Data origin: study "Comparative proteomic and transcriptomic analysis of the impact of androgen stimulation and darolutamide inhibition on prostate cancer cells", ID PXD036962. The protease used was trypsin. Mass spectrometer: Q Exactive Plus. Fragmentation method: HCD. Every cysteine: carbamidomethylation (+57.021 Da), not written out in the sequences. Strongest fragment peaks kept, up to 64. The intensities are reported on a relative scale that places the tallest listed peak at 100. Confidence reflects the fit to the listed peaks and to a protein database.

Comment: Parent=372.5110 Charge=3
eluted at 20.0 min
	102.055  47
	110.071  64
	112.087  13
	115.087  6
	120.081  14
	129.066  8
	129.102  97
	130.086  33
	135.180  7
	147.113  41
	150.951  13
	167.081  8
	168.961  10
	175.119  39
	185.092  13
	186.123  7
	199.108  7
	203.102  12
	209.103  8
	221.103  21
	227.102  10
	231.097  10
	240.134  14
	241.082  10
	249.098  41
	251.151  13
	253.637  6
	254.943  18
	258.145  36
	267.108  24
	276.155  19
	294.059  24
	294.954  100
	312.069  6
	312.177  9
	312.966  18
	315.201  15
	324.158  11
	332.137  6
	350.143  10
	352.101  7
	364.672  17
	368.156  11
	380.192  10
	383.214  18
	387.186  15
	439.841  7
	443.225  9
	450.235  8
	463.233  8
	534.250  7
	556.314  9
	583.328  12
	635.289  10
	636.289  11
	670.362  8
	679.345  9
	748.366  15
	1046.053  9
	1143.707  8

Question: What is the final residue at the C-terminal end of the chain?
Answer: Lysine, written K.

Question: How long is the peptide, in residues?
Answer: It contains 9 residues.

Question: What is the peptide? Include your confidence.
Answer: TEHLTEEEK (firm)

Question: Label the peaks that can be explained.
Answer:
ion	m/z
imm. E	102.055
imm. H	110.071
y1-H2O	129.102
y1-NH3	130.086
y1	147.113
y3^2	203.102
b2	231.097
y2-H2O	258.145
y2	276.155
b3-H2O	350.143
b3	368.156
int(EHL)	380.192
y3-H2O	387.186
y7^2	443.225
b4-H2O	463.233
y5	635.289
y6	748.366

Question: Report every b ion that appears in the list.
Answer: b2 and b3.